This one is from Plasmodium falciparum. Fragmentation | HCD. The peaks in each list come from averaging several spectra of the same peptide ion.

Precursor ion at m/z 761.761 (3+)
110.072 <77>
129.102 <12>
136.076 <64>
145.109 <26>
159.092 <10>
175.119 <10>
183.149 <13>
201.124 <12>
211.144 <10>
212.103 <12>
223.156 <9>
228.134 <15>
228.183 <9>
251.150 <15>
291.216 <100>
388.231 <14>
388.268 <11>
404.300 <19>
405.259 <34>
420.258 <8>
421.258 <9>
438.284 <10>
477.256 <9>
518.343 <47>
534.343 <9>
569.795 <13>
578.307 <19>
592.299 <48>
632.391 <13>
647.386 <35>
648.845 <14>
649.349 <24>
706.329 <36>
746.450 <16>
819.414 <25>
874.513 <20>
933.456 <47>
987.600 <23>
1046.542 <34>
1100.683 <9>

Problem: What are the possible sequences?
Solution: (itraq4)-ANFDNLNLHLLNIELNK(itraq4)
Certainty: confident, 99%
Not ruled out: -

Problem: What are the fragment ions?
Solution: 291.216 (y1); 110.072 (imm(H)); 933.456 (b7); 518.343 (y3); 706.329 (b5); 647.386 (y4); 405.259 (y2); 1046.542 (b8); 145.109 (tag ion); 819.414 (b6); 987.600 (y7); 874.513 (y6); 251.150 (int. LH); 228.134 (int. NL); 648.845 (b10(2+)); 388.231 (y2-NH3); 477.256 (b3); 1100.683 (y8); 223.156 (int. LH-CO)

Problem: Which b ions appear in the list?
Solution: b3, b5, b6, b7, b8 and b10.

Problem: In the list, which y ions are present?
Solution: y1, y2, y3, y4, y6, y7 and y8.

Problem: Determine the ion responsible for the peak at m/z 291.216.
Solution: The signal at m/z 291.216 is annotated y1: the last residue (K), charge 1+.